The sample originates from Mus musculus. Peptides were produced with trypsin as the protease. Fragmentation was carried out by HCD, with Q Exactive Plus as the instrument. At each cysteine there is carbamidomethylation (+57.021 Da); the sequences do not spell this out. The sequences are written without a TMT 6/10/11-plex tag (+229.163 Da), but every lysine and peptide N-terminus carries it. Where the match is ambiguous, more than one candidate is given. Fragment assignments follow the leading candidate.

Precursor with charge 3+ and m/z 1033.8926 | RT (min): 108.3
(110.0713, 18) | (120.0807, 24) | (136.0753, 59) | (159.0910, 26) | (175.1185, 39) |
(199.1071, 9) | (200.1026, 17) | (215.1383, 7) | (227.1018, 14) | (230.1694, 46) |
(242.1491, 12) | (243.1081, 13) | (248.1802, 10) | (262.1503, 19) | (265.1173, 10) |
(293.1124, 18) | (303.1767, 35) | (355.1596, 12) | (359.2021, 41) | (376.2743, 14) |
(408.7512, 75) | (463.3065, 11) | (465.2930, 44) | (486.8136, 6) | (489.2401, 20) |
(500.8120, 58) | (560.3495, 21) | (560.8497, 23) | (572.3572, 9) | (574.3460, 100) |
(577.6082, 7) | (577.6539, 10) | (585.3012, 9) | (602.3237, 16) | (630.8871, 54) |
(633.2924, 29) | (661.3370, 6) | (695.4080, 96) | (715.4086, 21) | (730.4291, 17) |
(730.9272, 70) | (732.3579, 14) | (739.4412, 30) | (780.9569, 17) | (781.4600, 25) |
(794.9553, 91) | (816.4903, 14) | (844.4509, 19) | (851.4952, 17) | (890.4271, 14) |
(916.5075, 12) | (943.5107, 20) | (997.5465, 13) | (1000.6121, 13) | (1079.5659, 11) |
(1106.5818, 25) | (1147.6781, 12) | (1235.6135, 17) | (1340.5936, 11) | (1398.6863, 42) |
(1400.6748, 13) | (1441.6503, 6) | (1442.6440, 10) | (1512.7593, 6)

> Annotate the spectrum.
175.1185,y1 +R
303.1767,y2 +Q
489.2401,y4 +GE
602.3237,y5 +L
715.4086,y6 +I
844.4509,y7 +E
943.5107,y8 +V
1106.5818,y9 +Y
1235.6135,y10 +E
1398.6863,y11 +Y
816.4903,b3 +NKD
408.7512,b3^2
465.2930,b4^2 +I
1000.6121,b5 +A
500.8120,b5^2
1147.6781,b6 +F
574.3460,b6^2
630.8871,b7^2 +L
695.4080,b8^2 +E
730.9272,b9^2 +A
794.9553,b10^2 +Q
851.4952,b11^2 +I
997.5465,b13^2 +YE
585.3012,y5-17
200.1026,internal-AQ
242.1491,internal-QI
265.1173,internal-YE-28
293.1124,internal-YE
120.0807,immonium F
136.0753,immonium Y
230.1694,intact tag

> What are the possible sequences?
NKDIAFLEAQIYEYVEILGEQR - 99%

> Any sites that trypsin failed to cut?
The count is 1, after K2.

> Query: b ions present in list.
b3, b4, b5, b6, b7, b8, b9, b10, b11 and b13.